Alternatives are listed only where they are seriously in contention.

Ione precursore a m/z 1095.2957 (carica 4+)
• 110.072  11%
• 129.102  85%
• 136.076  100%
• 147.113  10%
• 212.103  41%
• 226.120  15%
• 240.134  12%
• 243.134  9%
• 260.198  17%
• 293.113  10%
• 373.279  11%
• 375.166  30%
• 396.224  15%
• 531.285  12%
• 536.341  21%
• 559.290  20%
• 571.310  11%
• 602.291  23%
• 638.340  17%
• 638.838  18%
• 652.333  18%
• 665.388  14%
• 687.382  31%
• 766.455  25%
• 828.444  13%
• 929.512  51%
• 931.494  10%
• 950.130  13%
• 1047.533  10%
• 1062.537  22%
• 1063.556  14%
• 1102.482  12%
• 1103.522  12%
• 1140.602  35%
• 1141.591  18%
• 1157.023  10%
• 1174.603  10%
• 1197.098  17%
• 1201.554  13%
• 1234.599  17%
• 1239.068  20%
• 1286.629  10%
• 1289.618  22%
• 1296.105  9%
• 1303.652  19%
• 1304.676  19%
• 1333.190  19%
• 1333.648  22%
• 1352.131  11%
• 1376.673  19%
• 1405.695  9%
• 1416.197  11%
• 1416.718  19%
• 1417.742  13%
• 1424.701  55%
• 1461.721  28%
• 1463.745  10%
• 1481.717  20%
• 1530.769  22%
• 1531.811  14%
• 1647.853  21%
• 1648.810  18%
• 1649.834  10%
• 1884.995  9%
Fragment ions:
* 147.113 = y1 +K
* 260.198 = y2 +L
* 373.279 = y3 +L
* 536.341 = y4 +Y
* 665.388 = y5 +E
* 828.444 = y6 +Y
* 1062.537 = y8 +SF
* 1234.599 = y10 +GD
* 1461.721 = y13 +GGL
* 1647.853 = y15 +SV
* 1424.701 = y26^2+
* 950.130 = y26^3+
* 1481.717 = y27^2+ +N
* 243.134 = b2 +LE
* 766.455 = b7
* 929.512 = b8 +Y
* 1140.602 = b10 +PN
* 1303.652 = b11 +Y
* 652.333 = b11^2+
* 1530.769 = b13 +LN
* 129.102 = y1-H2O
* 1416.197 = y26-NH3^2+
* 1286.629 = b11-NH3
* 1649.834 = b31-H2O^2+
* 212.103 = internal PN
* 226.120 = internal PQ
* 293.113 = internal YE
* 375.166 = internal YPN
* 396.224 = internal PQGL
* 559.290 = internal PQGLY
* 602.291 = internal PNYLN
* 110.072 = immonium H
* 136.076 = immonium Y
What it could be:
* LEKPQGLYPNYLNPSSGQWGQHHVSVGGLGDSFYEYLLK (90%)
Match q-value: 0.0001 | Organism: Homo sapiens | Neutral mass: 4377.154 Da | Order taken from the database: L1-E2, K3-L7, P9-N10, P14-V24, S25-V26, G27-L29, G30-D31, S32-F33

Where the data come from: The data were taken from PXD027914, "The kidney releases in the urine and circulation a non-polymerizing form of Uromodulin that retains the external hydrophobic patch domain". This one is from Homo sapiens. Sample details: material: urine; method: Orbitrap Exploris 480, FAIMS 3 compensation voltages, 180 min gradient. Enzymatic digestion was performed using trypsin. Fragmentation was carried out by HCD.